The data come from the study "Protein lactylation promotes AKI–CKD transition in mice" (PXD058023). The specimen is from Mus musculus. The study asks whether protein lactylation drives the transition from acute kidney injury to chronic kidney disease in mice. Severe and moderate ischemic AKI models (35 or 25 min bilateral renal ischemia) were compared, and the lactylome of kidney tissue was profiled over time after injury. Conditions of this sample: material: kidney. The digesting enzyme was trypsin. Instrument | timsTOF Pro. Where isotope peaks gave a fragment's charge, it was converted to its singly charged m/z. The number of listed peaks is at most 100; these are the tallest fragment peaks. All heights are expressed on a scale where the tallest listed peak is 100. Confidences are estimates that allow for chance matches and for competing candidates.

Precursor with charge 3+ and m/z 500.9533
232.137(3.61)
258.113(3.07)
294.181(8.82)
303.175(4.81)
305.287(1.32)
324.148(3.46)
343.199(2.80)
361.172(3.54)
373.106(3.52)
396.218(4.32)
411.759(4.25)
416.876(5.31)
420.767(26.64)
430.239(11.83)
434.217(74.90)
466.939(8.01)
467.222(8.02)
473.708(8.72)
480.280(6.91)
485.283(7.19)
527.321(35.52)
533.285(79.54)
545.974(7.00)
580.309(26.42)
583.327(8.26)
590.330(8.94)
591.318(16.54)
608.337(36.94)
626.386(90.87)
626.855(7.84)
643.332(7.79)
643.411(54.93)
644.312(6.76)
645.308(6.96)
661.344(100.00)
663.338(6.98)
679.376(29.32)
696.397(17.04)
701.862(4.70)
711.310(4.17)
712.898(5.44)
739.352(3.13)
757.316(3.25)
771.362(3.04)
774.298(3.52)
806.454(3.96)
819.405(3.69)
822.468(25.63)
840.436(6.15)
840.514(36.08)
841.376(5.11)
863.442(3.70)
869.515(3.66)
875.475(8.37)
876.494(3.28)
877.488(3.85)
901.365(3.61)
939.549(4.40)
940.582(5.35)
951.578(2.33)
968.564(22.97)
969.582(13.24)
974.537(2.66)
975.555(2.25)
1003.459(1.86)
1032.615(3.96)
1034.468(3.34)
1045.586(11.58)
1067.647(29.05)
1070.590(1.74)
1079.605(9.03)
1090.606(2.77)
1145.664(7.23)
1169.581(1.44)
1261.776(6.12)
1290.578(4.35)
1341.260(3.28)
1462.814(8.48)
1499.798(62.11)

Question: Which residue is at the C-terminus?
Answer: Arginine, symbol R.

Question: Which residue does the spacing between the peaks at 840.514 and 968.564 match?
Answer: For a gap of 128.050, the match is glutamine (Q), with residue mass 128.059.

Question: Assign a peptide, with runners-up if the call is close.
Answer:
1) KVEVAVK[hydroxyisobutyryl]QVMAGR: 0.90

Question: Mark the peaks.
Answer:
232.137	y2
303.175	y3
434.217	y4
533.285	y5
661.344	y6
875.475	y7
974.537	y8
1045.586	y9
527.321	b5
626.386	b6
840.514	b7
420.767	b7++
968.564	b8
1067.647	b9
644.312	y6-NH3
411.759	b7-H2O++
626.855	b11-NH3++
940.582	a8
343.199	int(K[hydroxyisobutyryl]Q)

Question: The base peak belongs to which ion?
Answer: The ion y6 accounts for m/z 661.344: the last 6 residues (QVMAGR), charge 1+.

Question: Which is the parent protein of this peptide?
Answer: Acetoacetyl-CoA synthetase (Aacs, Q9D2R0), residues 634 to 646.